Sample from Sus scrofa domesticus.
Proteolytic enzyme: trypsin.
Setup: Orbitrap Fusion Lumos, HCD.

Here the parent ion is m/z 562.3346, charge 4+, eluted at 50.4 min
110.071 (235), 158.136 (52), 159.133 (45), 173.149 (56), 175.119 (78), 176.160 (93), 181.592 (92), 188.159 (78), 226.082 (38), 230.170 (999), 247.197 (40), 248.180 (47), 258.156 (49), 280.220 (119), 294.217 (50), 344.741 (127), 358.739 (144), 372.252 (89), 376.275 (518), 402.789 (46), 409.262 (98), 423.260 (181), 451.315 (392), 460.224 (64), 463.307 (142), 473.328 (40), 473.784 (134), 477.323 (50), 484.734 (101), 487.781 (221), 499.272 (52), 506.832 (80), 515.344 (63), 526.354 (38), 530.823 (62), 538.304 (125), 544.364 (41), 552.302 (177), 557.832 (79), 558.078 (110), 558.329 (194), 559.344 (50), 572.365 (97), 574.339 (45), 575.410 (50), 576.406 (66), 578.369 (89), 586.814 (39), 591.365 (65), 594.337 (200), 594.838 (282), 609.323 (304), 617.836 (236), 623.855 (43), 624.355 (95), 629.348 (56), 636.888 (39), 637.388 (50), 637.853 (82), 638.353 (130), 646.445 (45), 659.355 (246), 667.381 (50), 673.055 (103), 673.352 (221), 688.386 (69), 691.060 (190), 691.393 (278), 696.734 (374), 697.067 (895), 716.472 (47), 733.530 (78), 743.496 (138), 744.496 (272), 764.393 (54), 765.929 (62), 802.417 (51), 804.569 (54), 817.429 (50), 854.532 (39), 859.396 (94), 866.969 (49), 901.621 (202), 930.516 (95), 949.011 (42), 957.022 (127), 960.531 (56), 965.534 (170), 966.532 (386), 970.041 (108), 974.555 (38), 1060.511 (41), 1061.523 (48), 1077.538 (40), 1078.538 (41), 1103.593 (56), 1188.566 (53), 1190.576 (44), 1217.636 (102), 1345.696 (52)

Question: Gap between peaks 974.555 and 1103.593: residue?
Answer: The match is glutamate (E): gap 129.038, residue mass 129.043.

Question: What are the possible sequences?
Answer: [TMT6plex]-K[TMT6plex]EEEENQPAK[TMT6plex]K[TMT6plex]
Confidence in the match: firm, 99%

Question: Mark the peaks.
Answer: 230.17 -> whole tag, 294.22 -> b1++, 358.74 -> b2++, 376.28 -> y1, 402.79 -> y3++, 423.26 -> b3++, 451.32 -> y4++, 487.78 -> b4++, 506.83 -> y5-NH3++, 515.34 -> y5++, 526.35 -> int(PAK[TMT6plex]), 552.30 -> b5++, 557.83 -> prec-H2O++++, 558.08 -> prec-NH3++++, 558.33 -> prec-NH3++++ 13C, 572.37 -> y6++, 609.32 -> b6++, 624.36 -> b10+++, 636.89 -> y7++, 637.39 -> y7++ 13C, 673.35 -> b7++, 716.47 -> b2, 733.53 -> y2, 765.93 -> y9++, 804.57 -> y3, 901.62 -> y4, 974.56 -> b4, 1103.59 -> b5, 1217.64 -> b6, 1345.70 -> b7

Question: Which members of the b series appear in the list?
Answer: b1, b2, b3, b4, b5, b6, b7 and b10.

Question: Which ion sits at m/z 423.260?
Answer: What appears at m/z 423.260 is b3++, namely the first 3 residues (KEE), charge 2+.